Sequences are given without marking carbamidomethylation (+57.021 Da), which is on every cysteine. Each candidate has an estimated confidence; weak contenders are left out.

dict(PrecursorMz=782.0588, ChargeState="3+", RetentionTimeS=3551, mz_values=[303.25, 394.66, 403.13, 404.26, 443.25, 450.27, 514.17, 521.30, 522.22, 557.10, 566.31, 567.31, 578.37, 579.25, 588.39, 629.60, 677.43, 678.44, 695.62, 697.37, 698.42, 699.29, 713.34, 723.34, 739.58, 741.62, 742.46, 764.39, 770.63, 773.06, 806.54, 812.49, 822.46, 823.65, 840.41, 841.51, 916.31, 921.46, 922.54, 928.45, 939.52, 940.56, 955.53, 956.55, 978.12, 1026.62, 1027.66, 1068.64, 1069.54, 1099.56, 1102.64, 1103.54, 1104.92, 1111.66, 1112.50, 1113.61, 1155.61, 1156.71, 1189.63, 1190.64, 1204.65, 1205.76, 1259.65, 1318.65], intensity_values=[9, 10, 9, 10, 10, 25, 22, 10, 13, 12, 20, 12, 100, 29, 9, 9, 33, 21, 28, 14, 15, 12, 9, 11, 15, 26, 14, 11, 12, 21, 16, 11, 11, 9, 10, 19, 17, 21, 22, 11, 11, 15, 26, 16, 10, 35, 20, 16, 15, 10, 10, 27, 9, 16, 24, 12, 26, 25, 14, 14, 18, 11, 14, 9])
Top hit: ERIDNLVDAYSFDEVGAFRK [99%]
PTMs: none
Elemental formula: C104H158N28O34
Precursor error: +2.2 ppm
Explained intensity: 44%
Bond coverage: 13 of 19
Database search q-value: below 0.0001
Taxon: Cutibacterium granulosum
Neutral mass: 2343.155 Da
Residues whose order the peaks leave open: E1-D4, N5-V7, R19-K20
Peak assignments:
ion	m/z
y2	303.25
y3	450.27
y4	521.30
y5	578.37
y5 isotope	579.25
y6	677.43
y12++	695.62
y7	806.54
a7	812.49
b7-H2O	822.46
b7	840.41
y16++	916.31
y8	921.46
b8	955.53
b8 isotope	956.55
b9	1026.62
b9 isotope	1027.66
y9	1068.64
y10	1155.61
b10	1189.63
y11	1318.65

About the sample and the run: Sample species: Cutibacterium granulosum DSM 20700. enzyme=trypsin. Mass spectrometer: Orbitrap Fusion Lumos. Fragmentation method: CID. Fragment masses are of low resolution, good to about 0.5 m/z.